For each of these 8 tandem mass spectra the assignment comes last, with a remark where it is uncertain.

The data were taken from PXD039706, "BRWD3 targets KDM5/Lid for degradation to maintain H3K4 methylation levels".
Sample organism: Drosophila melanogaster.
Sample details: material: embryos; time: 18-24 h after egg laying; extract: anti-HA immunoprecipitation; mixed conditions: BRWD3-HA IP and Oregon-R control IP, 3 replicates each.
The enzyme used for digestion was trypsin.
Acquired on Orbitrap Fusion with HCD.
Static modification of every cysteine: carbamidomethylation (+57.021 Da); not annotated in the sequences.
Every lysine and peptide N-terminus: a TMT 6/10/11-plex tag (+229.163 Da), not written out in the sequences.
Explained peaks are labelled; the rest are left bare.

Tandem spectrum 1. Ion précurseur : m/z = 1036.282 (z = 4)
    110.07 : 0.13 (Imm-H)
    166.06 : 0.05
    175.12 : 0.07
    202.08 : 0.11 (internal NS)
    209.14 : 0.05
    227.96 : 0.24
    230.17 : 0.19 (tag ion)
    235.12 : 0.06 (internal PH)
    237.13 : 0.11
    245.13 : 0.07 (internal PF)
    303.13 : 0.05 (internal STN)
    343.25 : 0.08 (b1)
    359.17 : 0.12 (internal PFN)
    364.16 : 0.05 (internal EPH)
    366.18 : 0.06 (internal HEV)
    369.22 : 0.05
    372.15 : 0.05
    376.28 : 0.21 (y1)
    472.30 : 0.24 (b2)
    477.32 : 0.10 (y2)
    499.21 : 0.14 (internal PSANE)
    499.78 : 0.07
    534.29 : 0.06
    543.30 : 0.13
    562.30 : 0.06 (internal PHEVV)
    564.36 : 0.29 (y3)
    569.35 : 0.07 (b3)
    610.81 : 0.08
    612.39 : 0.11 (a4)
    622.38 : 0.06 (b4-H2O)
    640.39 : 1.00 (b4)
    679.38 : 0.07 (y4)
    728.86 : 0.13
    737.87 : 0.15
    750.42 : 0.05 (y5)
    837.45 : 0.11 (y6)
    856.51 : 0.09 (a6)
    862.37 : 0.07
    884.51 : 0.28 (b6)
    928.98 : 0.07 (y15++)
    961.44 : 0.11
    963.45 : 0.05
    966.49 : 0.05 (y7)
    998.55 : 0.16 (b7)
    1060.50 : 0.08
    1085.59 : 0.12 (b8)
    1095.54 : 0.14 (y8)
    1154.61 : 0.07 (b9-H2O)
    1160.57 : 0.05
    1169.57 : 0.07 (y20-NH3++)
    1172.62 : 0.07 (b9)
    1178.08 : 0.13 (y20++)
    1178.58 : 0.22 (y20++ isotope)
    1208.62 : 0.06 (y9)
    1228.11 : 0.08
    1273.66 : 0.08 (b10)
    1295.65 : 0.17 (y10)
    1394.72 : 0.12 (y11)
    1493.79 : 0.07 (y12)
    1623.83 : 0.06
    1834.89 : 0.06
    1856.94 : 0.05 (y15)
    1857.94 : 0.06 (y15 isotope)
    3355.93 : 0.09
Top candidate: IEPAPFNSSTNSLVVPSANEPHEVVSIEESADSTK with an M+2 precursor 95%
PTMs: only the fixed ones | Theoretical neutral mass: 4139.0952 Da | Backbone bonds with an ion: 23 of 34 | Precursor neutral mass: 4141.099 Da (M+2 peak)

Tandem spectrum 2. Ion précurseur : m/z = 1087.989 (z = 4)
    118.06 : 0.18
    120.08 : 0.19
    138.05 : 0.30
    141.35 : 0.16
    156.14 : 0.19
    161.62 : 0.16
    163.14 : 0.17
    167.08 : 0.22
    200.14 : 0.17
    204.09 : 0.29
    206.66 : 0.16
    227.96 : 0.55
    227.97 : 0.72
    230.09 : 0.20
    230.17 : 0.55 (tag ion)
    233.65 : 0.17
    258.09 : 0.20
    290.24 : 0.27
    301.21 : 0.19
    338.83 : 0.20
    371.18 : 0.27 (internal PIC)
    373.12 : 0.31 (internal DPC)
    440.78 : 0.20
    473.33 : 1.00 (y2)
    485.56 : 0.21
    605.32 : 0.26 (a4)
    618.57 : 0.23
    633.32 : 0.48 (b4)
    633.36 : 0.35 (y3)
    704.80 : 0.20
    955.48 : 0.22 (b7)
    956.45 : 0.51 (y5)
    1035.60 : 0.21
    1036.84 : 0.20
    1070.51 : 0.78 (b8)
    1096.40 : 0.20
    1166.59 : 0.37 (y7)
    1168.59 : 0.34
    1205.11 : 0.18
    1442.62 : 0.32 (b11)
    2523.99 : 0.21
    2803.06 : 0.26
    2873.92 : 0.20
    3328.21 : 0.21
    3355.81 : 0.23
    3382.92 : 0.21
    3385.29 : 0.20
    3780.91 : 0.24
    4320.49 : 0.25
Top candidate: VGCSPPQDPCDPNPCGLNALCELDN[Deamidated]GNPICYCPK with an M+1 precursor 35% / VGCSPPQDPCDPNPCGLNALCELDNGN[Deamidated]PICYCPK with an M+1 precursor 10% / VGCSPPQDPCDPNPCGLN[Deamidated]ALCELDNGNPICYCPK with an M+1 precursor 5% / VGCSPPQDPCDPN[Deamidated]PCGLNALCELDNGNPICYCPK with an M+1 precursor 5%
Precursor neutral mass: 4347.927 Da (M+1 peak)

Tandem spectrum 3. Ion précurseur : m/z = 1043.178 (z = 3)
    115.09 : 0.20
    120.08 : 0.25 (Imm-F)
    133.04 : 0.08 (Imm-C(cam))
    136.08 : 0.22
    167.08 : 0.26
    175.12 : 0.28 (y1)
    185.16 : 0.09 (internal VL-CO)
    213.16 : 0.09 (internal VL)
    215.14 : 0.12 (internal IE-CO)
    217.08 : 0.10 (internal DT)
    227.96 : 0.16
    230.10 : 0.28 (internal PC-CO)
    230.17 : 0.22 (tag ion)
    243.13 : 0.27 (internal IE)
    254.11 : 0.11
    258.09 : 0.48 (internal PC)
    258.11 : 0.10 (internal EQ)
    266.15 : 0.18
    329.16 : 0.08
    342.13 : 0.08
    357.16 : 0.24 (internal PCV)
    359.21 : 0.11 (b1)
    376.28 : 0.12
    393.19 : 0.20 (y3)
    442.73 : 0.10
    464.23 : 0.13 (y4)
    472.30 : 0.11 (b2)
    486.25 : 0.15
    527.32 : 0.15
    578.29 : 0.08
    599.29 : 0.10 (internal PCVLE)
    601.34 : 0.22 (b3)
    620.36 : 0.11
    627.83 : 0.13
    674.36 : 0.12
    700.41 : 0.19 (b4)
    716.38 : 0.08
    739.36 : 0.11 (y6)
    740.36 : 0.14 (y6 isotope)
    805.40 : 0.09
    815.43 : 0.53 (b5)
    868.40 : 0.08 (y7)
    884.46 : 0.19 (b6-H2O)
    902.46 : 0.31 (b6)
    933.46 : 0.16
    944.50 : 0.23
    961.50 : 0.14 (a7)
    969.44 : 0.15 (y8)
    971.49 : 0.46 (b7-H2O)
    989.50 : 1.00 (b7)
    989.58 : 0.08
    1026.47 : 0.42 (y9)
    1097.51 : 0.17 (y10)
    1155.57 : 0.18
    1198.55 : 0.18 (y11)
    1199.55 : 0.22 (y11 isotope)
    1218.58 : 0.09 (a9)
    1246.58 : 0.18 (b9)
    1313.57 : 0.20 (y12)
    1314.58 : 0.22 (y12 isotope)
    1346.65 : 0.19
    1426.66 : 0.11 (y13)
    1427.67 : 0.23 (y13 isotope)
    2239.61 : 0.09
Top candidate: EIEVDSSPCVLEILDTAGTEQFASMR with an M+1 precursor 99%
PTMs: only the fixed ones | Theoretical neutral mass: 3125.5100 Da | Backbone bonds with an ion: 19 of 25 | Protein: small monomeric GTPase (Rap2l, O96692) | Precursor neutral mass: 3126.512 Da (M+1 peak)

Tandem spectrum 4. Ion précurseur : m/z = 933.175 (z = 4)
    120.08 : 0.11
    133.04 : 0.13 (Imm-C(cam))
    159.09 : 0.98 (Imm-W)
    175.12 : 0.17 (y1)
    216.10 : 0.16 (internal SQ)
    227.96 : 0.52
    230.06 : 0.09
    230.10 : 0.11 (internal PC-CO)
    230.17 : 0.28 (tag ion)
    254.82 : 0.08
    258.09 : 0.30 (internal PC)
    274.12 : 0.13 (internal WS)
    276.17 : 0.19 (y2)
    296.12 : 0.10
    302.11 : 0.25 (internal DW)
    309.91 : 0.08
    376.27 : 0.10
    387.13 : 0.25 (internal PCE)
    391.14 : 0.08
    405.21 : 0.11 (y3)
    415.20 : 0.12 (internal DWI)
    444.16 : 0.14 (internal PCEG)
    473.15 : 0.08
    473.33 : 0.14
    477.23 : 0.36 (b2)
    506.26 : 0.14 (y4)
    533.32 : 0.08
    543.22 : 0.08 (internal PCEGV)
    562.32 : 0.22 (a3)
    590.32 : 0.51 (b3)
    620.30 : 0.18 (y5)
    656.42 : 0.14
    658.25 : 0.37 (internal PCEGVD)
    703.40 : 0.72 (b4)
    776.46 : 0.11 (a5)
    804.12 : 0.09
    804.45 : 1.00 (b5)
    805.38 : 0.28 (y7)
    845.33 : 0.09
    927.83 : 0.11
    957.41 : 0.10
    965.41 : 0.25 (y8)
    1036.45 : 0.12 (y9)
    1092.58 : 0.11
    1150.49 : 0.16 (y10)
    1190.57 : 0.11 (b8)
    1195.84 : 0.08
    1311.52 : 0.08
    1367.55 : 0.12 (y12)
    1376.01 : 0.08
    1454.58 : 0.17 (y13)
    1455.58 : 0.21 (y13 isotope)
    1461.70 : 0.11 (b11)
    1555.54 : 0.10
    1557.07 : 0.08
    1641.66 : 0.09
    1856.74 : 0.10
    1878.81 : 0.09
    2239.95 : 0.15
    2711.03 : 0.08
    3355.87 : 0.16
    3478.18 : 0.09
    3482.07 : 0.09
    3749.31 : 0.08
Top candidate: SCLLTPCEGVDWIISQWSGCNACGQNTETR with an M+1 precursor 98%
PTMs: only the fixed ones | Theoretical neutral mass: 3727.6690 Da | Backbone bonds with an ion: 17 of 29 | Precursor neutral mass: 3728.671 Da (M+1 peak)

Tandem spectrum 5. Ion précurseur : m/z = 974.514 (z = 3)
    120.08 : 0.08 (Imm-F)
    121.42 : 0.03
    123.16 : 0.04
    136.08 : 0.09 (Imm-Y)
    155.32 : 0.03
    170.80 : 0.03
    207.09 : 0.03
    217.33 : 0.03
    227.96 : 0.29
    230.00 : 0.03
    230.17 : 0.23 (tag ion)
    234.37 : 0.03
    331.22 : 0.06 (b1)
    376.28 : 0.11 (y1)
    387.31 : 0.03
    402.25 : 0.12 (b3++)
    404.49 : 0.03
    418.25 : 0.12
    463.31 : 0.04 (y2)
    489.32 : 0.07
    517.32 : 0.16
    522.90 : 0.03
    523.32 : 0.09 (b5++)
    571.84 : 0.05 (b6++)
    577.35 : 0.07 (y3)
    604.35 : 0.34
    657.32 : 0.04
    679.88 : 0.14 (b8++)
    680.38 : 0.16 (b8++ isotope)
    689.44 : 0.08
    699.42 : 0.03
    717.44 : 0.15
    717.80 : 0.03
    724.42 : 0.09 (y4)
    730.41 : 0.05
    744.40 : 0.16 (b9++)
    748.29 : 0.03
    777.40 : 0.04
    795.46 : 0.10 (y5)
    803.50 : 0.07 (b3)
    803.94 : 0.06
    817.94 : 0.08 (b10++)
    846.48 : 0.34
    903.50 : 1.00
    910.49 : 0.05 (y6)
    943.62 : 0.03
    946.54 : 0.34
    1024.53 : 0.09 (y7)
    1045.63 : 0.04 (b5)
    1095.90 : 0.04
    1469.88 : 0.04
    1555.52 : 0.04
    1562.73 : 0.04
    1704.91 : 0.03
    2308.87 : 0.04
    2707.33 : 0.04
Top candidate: TKDIEPTDEFYVNDAFNSK with an M+1 precursor 99%
PTMs: only the fixed ones | Theoretical neutral mass: 2919.5111 Da | Backbone bonds with an ion: 14 of 18 | Precursor neutral mass: 2920.520 Da (M+1 peak)

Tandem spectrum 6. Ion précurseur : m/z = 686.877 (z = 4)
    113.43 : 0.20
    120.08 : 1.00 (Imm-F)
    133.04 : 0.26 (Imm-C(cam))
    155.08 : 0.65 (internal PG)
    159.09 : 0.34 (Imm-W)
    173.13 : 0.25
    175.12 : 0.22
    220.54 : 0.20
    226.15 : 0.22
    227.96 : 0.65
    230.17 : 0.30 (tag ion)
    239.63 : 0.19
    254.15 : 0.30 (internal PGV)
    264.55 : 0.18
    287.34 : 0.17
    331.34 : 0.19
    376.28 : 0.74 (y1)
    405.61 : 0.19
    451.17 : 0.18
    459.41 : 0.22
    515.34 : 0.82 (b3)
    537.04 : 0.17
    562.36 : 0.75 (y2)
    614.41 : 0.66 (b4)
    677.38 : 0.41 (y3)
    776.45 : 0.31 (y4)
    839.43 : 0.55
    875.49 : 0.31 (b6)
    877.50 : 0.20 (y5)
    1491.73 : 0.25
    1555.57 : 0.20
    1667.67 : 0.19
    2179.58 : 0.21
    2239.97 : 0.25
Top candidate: ATLVCTITDFYPGVVTVDWK with an M+1 precursor 90%
PTMs: only the fixed ones | Theoretical neutral mass: 2742.4708 Da | Backbone bonds with an ion: 8 of 19 | Precursor neutral mass: 2743.479 Da (M+1 peak)

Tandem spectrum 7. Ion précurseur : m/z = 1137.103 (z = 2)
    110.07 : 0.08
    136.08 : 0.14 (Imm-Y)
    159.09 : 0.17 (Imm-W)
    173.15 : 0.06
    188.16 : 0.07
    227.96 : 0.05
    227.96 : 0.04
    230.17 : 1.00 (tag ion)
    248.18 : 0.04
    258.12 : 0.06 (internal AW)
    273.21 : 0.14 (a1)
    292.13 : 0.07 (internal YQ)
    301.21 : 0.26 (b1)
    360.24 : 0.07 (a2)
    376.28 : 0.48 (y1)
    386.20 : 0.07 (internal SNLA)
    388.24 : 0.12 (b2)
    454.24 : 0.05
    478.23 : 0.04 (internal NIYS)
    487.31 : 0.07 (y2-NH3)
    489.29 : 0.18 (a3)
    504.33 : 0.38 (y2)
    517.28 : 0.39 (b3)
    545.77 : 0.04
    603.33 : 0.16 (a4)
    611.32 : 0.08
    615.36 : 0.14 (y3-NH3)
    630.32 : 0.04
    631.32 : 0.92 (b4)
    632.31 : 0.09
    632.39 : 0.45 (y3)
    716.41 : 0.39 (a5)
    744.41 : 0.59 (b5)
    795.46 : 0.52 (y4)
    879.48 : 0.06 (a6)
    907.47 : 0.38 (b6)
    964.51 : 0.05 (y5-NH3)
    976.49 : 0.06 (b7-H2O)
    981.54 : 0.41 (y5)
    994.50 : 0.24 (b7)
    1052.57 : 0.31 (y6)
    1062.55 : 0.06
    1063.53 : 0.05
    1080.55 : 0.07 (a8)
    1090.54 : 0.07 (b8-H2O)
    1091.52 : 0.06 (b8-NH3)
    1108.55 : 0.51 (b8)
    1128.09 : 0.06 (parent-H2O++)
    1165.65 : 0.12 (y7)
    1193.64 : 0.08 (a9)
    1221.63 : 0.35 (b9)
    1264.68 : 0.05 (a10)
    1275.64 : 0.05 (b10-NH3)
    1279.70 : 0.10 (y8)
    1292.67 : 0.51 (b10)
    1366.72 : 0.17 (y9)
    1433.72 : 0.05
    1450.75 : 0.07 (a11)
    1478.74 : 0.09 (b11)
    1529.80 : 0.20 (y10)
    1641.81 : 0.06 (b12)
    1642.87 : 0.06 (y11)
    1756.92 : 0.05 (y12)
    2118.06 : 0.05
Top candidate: ASENIYSNLAWYQQK 75%
Precursor neutral mass: 2272.191 Da

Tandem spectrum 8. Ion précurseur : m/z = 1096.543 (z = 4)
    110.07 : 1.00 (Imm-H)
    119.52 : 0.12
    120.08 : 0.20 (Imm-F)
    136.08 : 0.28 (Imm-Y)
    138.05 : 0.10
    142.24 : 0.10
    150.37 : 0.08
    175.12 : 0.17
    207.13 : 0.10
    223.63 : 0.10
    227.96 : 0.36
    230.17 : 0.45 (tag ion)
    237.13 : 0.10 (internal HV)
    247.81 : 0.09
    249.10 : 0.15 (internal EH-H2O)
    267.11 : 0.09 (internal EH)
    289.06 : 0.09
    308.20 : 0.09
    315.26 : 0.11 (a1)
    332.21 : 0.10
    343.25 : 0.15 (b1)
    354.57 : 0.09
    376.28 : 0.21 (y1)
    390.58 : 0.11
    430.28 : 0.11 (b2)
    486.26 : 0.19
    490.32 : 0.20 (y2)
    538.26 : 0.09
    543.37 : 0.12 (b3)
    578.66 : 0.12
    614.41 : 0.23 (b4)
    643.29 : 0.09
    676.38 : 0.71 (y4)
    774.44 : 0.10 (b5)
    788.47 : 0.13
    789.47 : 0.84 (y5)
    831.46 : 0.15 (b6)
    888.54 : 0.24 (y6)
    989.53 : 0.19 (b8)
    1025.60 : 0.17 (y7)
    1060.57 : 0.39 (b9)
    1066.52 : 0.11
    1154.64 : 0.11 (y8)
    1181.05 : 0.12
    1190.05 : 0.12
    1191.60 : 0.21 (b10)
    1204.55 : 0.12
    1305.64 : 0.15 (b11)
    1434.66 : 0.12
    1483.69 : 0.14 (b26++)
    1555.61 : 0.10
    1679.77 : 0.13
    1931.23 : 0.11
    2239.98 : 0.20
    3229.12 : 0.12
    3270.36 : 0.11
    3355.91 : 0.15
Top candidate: LSLACGGTAMNSFDDLQEEHLGYAGVVYEHVLGENK with an M+1 precursor 95%
PTMs: only the fixed ones | Theoretical neutral mass: 4381.1401 Da | Backbone bonds with an ion: 18 of 35 | Protein: Chaperonin containing TCP1 subunit 6 (CCT6, Q9VXQ5) | Precursor neutral mass: 4382.143 Da (M+1 peak)